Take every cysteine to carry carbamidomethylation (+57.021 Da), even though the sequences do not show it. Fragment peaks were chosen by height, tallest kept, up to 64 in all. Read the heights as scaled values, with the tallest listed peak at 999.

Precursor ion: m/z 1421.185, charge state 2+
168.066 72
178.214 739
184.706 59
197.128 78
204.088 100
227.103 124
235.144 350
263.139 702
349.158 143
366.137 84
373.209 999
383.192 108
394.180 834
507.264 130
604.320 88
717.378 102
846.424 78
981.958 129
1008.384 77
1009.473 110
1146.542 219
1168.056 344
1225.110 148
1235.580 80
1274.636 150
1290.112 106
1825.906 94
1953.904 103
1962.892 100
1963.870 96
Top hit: YVMLPVADQYNCIKHYEGSTVPEK [90%]
Modified residues: only the fixed ones; Calculated mass: 2840.3513 Da; Intensity explained: 69%; Bonds covered: 10 of 23; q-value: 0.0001; Stretches of unproven order: Y1-V2, V6-I13, G18-V21, P22-K24
Identified fragments: 197.128 [int(PV)], 227.103 [int(PE)], 235.144 [a2], 263.139 [b2], 373.209 [y3], 383.192 [int(PVAD)], 394.180 [b3], 507.264 [b4], 604.320 [b5], 717.378 [y7], 846.424 [y8], 1009.473 [y9], 1146.542 [y10], 1168.056 [y20²⁺], 1274.636 [y11], 1290.112 [y22²⁺]

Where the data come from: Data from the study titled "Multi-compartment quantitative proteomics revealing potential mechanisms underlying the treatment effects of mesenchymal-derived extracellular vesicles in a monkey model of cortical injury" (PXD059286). Material from Macaca mulatta was analysed. Recorded for this sample: material: depleted plasma; health: cortical injury of primary motor cortex; time: 14 days after injury (before second infusion). Proteolysis was carried out with trypsin. Peptides were fragmented with HCD and the spectra were recorded on Orbitrap Fusion Lumos.